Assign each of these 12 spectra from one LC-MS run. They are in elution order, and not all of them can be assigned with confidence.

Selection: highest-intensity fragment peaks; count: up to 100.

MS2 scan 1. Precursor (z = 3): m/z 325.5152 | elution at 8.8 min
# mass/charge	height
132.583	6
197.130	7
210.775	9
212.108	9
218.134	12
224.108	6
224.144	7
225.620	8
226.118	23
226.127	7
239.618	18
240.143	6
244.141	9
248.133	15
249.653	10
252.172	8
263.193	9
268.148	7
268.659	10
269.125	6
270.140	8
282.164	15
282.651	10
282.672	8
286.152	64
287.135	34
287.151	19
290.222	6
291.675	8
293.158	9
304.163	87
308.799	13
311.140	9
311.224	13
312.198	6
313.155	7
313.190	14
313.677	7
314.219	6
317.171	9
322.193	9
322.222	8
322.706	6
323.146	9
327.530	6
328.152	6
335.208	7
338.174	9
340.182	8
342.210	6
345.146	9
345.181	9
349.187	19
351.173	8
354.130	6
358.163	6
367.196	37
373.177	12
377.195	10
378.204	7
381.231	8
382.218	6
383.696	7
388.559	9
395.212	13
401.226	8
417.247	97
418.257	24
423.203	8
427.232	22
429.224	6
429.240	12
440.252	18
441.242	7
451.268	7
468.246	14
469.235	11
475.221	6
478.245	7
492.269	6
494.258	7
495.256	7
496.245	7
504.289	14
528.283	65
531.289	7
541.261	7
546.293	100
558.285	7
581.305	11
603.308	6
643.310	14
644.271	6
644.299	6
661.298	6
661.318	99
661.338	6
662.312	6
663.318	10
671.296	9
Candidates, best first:
  (cam)-KKDELER (0.90)
Theoretical neutral mass: 973.5193 Da
Precursor mass error: +4.6 ppm
Species: Homo sapiens
Order not shown by the fragments: E6-R7
Interpreted peaks: 546.293 is y4, 661.318 is y5, 417.247 is y3, 304.163 is y2, 528.283 is y4-H2O, 286.152 is y2-H2O, 287.135 is y2-NH3, 643.310 is y5-H2O, 395.212 is y6(2+), 429.240 is b3, 541.261 is b4-NH3, 558.285 is b4, 358.163 is internal-DEL, 314.219 is b2, 644.299 is y5-NH3

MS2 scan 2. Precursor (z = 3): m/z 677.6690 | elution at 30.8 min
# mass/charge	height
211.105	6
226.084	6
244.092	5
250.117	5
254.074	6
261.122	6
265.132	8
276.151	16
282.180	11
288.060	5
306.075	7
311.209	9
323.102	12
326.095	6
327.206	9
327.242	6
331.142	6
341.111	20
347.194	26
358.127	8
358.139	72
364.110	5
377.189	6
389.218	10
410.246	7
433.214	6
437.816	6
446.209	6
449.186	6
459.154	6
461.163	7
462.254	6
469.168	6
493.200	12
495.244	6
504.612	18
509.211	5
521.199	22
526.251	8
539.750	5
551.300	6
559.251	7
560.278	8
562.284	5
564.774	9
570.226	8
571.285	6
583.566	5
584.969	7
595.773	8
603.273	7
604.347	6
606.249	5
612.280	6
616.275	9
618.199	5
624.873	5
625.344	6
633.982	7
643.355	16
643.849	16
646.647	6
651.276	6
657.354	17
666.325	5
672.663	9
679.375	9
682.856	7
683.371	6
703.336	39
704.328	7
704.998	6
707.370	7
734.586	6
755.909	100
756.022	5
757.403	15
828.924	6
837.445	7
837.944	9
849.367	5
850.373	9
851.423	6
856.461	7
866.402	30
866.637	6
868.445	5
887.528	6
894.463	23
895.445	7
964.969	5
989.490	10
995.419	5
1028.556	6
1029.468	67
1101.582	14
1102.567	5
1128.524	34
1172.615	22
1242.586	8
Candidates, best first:
  DQNYPGAIAIHH(cam)PNVAEK (0.70)
  DQNYPGAIAIH(cam)HPNVAEK (0.15)
Species: Achromobacter lyticus
Interpreted peaks for the leading candidate: 755.909 is y14(2+), 358.139 is b3, 347.194 is y3, 894.463 is y16(2+), 1172.615 is y10, 521.199 is b4, 341.111 is b3-NH3, 657.354 is y6, 643.355 is y11(2+), 276.151 is y2, 1101.582 is y9, 837.944 is y15(2+) isotope, 707.370 is y13(2+), 837.445 is y15(2+), 851.423 is y7, 226.084 is b2-H2O, 551.300 is y9(2+), 828.924 is y15-NH3(2+), 244.092 is b2

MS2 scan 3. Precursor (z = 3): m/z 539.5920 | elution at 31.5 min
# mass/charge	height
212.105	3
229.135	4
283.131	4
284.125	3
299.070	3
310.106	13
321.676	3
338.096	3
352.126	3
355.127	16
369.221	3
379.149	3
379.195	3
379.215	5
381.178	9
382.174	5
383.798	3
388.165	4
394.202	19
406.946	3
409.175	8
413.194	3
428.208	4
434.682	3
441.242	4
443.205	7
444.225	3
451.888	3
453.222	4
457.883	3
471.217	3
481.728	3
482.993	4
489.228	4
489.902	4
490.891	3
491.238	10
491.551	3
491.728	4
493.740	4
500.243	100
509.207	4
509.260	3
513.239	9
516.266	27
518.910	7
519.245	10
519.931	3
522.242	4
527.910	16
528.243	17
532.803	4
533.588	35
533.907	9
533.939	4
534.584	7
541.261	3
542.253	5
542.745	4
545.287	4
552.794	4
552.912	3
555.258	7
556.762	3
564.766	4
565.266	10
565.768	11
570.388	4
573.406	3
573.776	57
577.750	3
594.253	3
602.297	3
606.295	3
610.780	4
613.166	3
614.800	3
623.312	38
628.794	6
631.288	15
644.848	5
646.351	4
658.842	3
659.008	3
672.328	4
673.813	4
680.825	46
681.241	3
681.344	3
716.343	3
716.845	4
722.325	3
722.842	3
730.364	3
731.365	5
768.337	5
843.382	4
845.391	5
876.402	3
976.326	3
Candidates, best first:
  (cam)-QADVFPDRDHFGR (0.85)
Theoretical neutral mass: 1615.7492 Da
Precursor mass error: +3.1 ppm
Species: Homo sapiens
Order not shown by the fragments: P6-D7, H10-R13
Interpreted peaks: 500.243 is y8(2+), 573.776 is y9(2+), 680.825 is y11(2+), 623.312 is y10(2+), 533.588 is precursor-H2O(3+), 516.266 is y4, 394.202 is y6(2+), 355.127 is b3-NH3, 565.768 is y9-NH3(2+) isotope, 491.238 is y8-H2O(2+), 565.266 is y9-NH3(2+), 443.205 is y7-NH3(2+), 542.253 is b9-H2O(2+), 542.745 is b9-NH3(2+), 491.728 is y8-NH3(2+), 564.766 is y9-H2O(2+), 716.845 is y12(2+) isotope, 493.740 is b8(2+), 610.780 is b10-H2O(2+), 614.800 is y10-NH3(2+), 716.343 is y12(2+), 471.217 is b4

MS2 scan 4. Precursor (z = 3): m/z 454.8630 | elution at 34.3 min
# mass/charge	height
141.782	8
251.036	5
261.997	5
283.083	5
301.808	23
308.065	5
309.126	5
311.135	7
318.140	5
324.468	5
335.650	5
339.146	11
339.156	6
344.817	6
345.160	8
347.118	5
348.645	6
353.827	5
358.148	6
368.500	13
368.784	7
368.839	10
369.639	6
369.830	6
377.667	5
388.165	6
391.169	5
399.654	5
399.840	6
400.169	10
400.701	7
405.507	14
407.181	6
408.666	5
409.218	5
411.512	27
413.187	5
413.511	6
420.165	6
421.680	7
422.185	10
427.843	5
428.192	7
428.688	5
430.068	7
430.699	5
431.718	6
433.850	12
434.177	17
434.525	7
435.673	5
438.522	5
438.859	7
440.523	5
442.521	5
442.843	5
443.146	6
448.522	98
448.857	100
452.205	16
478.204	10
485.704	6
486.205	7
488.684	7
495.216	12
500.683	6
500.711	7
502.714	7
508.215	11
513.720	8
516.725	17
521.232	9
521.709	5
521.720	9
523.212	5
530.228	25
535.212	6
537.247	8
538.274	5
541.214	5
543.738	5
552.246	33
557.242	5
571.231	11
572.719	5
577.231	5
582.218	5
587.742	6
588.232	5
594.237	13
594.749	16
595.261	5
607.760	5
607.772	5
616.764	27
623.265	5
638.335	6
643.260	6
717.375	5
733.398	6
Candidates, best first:
  WGPGGPGDTSGGC(cam)R as its M+2 isotope (0.35)
Interpreted peaks: 448.857 is precursor-NH3(3+) isotope, 448.522 is precursor-NH3(3+), 552.246 is b6, 587.742 is y13(2+)

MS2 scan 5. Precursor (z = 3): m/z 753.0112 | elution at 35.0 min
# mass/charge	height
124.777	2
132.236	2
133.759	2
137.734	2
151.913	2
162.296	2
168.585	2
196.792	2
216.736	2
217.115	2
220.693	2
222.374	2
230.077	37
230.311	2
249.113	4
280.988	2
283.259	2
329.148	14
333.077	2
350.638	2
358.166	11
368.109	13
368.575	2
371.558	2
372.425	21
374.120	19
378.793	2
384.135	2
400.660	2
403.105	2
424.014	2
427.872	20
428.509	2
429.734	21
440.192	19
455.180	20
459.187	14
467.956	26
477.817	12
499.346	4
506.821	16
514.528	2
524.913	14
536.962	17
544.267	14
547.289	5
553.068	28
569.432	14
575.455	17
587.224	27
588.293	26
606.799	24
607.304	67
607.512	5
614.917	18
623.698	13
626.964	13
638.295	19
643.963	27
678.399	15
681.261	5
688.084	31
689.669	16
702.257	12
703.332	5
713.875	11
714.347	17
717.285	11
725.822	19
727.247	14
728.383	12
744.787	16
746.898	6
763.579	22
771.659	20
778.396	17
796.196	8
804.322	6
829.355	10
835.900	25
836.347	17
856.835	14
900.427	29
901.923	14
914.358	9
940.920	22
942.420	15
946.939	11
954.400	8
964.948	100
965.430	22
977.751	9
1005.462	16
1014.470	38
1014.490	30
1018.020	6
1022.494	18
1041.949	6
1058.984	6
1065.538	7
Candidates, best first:
  (cam)-GDVEEDETIPDSEQDIRPR (0.35)
Interpreted peaks: 964.948 is y16(2+), 1014.470 is y17(2+), 230.077 is b2, 900.427 is y15(2+), 587.224 is b5, 835.900 is y14(2+), 606.799 is y10(2+), 374.120 is internal-EED, 778.396 is y13(2+), 1005.462 is y17-H2O(2+), 329.148 is b3, 702.257 is b6, 713.875 is y12(2+), 1041.949 is b18(2+)

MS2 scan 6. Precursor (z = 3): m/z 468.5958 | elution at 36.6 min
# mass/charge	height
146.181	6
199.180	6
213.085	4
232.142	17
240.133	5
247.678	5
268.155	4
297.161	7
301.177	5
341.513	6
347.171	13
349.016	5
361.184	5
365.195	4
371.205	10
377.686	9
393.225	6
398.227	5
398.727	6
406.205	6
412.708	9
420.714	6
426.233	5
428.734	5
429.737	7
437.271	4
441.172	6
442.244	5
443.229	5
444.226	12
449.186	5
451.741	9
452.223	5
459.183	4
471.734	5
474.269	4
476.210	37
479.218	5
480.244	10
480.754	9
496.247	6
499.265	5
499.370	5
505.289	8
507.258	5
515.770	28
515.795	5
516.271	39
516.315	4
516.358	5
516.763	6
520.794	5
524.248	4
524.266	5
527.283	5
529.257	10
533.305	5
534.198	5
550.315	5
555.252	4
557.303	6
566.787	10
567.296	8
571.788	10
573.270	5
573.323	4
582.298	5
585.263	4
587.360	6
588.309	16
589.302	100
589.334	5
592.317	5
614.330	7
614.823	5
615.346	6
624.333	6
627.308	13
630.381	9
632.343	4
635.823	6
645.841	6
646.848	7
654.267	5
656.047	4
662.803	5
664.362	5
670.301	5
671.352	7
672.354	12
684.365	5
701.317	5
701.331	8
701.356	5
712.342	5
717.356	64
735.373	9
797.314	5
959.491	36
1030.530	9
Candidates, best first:
  LIFAGK(cam)QLEDGR (0.90)
Theoretical neutral mass: 1402.7569 Da
Precursor mass error: +6.2 ppm
Order not shown by the fragments: I2-F3, G11-R12
Interpreted peaks: 589.302 is y5, 717.356 is y6, 476.210 is y4, 959.491 is y8, 515.770 is y9(2+), 232.142 is y2, 347.171 is y3, 480.244 is y8(2+), 371.205 is internal-GK(cam)Q, 451.741 is y7(2+), 1030.530 is y9, 645.841 is y11(2+), 199.180 is a2, 507.258 is y9-NH3(2+), 520.794 is b9-NH3(2+), 443.229 is y7-NH3(2+), 442.244 is internal-AGK(cam)Q, 471.734 is y8-NH3(2+), 459.183 is y4-NH3

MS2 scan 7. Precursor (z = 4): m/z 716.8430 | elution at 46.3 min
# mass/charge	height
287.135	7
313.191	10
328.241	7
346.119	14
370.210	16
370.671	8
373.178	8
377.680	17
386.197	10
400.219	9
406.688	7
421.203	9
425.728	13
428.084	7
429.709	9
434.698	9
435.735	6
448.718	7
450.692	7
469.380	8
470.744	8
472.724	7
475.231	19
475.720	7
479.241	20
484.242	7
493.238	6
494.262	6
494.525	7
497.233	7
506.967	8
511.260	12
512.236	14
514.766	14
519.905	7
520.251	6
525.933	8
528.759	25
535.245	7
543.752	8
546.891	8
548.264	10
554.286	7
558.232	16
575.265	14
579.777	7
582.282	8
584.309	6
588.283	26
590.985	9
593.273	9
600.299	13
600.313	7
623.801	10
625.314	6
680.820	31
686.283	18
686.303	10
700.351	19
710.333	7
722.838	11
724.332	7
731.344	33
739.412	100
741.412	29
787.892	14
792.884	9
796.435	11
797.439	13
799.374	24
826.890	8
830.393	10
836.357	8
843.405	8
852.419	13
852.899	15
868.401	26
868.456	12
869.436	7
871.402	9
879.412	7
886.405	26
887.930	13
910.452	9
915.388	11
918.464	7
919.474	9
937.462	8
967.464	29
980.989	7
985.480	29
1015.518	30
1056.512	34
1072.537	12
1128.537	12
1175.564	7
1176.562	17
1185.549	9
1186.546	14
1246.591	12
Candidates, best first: unknown

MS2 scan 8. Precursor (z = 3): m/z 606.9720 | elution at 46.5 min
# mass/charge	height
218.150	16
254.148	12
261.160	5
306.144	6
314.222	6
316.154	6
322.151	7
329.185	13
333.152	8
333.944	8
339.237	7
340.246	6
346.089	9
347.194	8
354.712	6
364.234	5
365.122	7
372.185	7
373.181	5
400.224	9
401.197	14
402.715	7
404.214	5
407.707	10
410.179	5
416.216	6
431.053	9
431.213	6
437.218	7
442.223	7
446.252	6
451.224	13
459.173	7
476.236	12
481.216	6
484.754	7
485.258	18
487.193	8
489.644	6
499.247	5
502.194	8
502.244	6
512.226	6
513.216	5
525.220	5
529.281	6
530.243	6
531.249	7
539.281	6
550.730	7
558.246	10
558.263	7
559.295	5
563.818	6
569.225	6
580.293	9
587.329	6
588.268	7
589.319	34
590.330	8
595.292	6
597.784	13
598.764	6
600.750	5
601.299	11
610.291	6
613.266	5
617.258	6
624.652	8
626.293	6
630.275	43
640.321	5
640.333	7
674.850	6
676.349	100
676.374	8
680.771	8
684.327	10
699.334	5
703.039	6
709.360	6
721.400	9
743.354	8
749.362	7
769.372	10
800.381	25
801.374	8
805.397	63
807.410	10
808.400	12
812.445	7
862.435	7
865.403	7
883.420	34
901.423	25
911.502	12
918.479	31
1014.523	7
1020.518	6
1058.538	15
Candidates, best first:
  (cam)-KVDDDLGTIESLEEAK (0.40)
  KVD(cam)DDLGTIESLEEAK (0.10)
  KVDD(cam)DLGTIESLEEAK (0.05)
  KVDDD(cam)LGTIESLEEAK (0.05)
Interpreted peaks for the leading candidate: 676.349 is y6, 805.397 is y7, 630.275 is b5, 589.319 is y5, 883.420 is b8-H2O, 918.479 is y8, 800.381 is b7, 901.423 is b8, 218.150 is y2, 1058.538 is y10-H2O, 329.185 is y3-H2O, 451.224 is b8(2+), 808.400 is y15-H2O(2+), 476.236 is y4, 601.299 is precursor-NH3(3+), 400.224 is b3, 346.089 is internal-DDD, 347.194 is y3, 743.354 is b6, 801.374 is b14(2+), 1014.523 is b9, 459.173 is internal-DDDL, 372.185 is b6(2+), 431.213 is internal-TIES, 499.247 is b9-NH3(2+)

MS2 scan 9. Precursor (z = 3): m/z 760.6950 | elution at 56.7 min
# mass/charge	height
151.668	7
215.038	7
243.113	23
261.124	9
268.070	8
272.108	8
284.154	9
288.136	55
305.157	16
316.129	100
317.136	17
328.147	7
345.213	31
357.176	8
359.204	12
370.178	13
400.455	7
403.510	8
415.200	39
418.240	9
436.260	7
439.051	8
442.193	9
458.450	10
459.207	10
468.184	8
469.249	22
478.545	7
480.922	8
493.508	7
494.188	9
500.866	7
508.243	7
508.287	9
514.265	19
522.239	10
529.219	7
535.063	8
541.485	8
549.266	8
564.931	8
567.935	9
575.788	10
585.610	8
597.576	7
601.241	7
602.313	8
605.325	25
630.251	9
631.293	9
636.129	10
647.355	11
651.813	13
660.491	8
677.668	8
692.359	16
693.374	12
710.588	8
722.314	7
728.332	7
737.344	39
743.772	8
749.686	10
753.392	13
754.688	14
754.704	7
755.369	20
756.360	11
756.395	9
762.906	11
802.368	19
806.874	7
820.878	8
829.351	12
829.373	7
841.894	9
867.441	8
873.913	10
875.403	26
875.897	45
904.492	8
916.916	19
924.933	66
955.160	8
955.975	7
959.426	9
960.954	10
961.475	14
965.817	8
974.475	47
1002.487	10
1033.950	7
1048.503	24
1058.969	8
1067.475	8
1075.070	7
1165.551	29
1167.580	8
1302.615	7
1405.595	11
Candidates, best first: unassigned

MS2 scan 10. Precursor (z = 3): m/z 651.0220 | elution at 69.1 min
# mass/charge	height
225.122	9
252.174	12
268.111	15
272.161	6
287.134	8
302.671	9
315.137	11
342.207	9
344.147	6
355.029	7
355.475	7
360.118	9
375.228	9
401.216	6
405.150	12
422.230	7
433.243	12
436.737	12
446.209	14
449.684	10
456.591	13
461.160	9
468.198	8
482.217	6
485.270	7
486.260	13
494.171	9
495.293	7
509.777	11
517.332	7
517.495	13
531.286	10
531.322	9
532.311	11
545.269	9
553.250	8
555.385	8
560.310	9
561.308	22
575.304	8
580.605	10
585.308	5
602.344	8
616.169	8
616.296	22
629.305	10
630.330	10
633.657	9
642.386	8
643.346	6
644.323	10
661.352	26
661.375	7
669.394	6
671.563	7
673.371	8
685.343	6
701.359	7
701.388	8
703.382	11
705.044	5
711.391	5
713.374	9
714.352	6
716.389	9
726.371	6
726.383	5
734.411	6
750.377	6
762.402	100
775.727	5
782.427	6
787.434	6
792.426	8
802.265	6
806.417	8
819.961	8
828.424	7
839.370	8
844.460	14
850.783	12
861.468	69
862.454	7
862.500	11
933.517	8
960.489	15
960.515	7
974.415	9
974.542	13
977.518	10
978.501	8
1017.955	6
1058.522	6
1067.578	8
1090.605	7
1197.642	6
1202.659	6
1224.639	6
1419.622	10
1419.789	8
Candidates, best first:
  FVTAIW(diox)NLLVTTGQEVK (0.85)
Theoretical neutral mass: 1950.0462 Da
Precursor mass error: -1.1 ppm
Species: Homo sapiens
Order not shown by the fragments: F1-I5, N7-L8, G13-Q14, E15-K17
Interpreted peaks: 762.402 is y7, 861.468 is y8, 661.352 is y6, 960.489 is b8-NH3, 844.460 is y15-NH3(2+), 974.542 is y9, 486.260 is y4-NH3, 532.311 is b5, 977.518 is b8, 644.323 is y6-NH3, 375.228 is y3, 560.310 is y5, 287.134 is internal-TGQ, 701.359 is y12-H2O(2+), 422.230 is y8-H2O(2+), 1090.605 is b9, 485.270 is y4-H2O, 272.161 is internal-VTA, 643.346 is y6-H2O, 401.216 is b4-H2O, 750.377 is b6

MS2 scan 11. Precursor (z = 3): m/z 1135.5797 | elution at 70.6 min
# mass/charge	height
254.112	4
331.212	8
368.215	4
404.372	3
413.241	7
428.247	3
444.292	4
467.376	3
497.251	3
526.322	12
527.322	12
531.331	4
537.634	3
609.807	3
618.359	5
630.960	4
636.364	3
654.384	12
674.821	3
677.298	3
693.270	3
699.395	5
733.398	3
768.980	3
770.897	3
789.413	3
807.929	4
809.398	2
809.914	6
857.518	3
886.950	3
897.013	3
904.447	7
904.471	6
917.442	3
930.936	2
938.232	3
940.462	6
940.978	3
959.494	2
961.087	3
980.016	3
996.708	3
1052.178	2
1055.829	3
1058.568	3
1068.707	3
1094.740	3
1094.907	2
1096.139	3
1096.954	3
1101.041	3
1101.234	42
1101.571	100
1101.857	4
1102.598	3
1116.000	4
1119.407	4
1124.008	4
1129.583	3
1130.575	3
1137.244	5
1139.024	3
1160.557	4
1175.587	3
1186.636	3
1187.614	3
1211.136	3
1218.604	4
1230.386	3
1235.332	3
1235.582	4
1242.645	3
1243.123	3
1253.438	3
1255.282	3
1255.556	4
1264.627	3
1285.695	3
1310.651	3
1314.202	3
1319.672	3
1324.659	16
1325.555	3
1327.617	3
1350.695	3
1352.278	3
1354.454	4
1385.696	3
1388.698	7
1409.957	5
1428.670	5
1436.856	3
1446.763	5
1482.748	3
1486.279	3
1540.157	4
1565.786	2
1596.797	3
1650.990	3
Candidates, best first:
  ILASWTN(deam)SAIQVLESSSPSLTDSLNGNSSIVGR (0.30)
  ILASWTNSAIQVLESSSPSLTDSLN(deam)GNSSIVGR (0.20)
Interpreted peaks for the leading candidate: 1101.571 is y22-NH3(2+), 331.212 is y3, 618.359 is y6, 444.292 is y4, 531.331 is y5, 1218.604 is y12, 1101.041 is y22-H2O(2+), 1285.695 is b12, 609.807 is y12(2+), 1058.568 is b10, 1596.797 is b15-H2O, 1319.672 is y13, 1186.636 is b11, 789.413 is y8, 1129.583 is precursor-H2O(3+), 886.950 is y18-H2O(2+), 930.936 is y19-NH3(2+)

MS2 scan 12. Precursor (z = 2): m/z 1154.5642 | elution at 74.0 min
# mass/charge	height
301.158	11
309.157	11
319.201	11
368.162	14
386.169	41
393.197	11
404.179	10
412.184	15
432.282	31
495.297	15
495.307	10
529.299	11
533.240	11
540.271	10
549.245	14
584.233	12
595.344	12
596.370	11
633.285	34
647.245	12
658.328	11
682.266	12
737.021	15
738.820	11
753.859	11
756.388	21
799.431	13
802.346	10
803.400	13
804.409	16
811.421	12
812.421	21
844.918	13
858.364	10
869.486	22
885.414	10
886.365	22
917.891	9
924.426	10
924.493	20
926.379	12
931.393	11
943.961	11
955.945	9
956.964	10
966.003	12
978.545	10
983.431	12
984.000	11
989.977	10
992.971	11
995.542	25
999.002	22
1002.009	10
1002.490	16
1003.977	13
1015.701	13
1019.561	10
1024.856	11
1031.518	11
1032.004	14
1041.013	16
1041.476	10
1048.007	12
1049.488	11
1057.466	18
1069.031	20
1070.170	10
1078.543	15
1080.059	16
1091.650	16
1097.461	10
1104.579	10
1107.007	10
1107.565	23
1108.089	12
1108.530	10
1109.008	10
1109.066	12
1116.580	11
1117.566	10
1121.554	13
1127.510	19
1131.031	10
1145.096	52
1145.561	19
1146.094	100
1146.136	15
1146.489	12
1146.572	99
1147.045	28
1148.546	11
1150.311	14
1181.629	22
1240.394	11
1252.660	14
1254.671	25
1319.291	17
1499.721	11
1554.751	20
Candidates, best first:
  (cam)-GTSTYDGFGLAWAISEYIATK (0.75)
Interpreted peaks: 386.169 is b4-H2O, 432.282 is y4, 995.542 is y9, 886.365 is b8, 1181.629 is y10, 924.493 is y8, 1127.510 is b11, 1145.561 is precursor-H2O(2+), 1252.660 is y11, 682.266 is b6, 595.344 is y5, 811.421 is y7, 319.201 is y3, 943.961 is y17-H2O(2+), 858.364 is a8, 404.179 is b4

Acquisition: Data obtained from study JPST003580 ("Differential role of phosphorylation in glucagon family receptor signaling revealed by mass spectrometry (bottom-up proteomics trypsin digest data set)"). The specimen is from Homo sapiens. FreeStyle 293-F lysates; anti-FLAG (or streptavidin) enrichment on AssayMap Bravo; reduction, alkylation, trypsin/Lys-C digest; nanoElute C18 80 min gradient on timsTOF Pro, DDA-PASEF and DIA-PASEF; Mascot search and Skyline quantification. Sample details: strain: FreeStyle 293-F; material: cells; treatment: glucagon (1-29); dose: 1 µM; time: 10 min. The protein sample was treated with trypsin for digestion.